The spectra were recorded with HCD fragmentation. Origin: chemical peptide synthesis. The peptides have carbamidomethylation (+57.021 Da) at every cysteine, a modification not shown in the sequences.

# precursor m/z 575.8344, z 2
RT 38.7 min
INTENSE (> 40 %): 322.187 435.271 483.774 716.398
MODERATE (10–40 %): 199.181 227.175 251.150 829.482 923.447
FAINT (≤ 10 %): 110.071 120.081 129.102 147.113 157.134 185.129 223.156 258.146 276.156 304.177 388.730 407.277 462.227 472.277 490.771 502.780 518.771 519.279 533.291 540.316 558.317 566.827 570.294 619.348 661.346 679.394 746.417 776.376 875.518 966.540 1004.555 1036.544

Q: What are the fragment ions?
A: 716.398 y6, 483.774 y8^2, 435.271 b4, 322.187 b3, 829.482 y7, 251.150 internal-LH, 472.277 y4, 407.277 a4, 540.316 y9^2, 147.113 y1, 966.540 y8, 276.156 y2, 566.827 parent-H2O^2, 110.071 immonium H, 679.394 b6, 1004.555 b9, 223.156 internal-LH-CO, 875.518 b8, 157.134 a2, 304.177 b3-H2O, 502.780 b9^2, 570.294 internal-PFPVE, 619.348 y5, 388.730 b7^2, 258.146 y2-H2O, 185.129 b2, 129.102 y1-H2O, 120.081 immonium F

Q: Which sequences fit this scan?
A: ALHIPFPVEK
P(correct): 99%